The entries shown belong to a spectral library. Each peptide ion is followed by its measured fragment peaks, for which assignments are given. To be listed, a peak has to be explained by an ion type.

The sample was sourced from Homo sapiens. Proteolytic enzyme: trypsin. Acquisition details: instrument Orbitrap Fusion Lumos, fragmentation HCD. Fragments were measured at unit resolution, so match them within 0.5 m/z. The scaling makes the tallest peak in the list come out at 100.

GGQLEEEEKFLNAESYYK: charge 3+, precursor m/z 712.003
1) pico m/z 243.08, int. 100 [b3]
2) pico m/z 310.21, int. 56 [y2]
3) pico m/z 874.44, int. 42 [y7]
4) pico m/z 560.22, int. 40 [y4]
5) pico m/z 215.08, int. 37 [a3]
6) pico m/z 1134.58, int. 23 [y9]
7) pico m/z 987.43, int. 20 [y8]
8) pico m/z 672.30, int. 20 [y5-NH3]
9) pico m/z 473.21, int. 19 [y3]
10) pico m/z 760.23, int. 17 [y6]
11) pico m/z 1000.49, int. 15 [b9]
12) pico m/z 1262.52, int. 15 [y10]
13) pico m/z 856.36, int. 14 [y7-H2O]
14) pico m/z 561.15, int. 13 [y4 isotope]
Assignment confidence: firm, 98%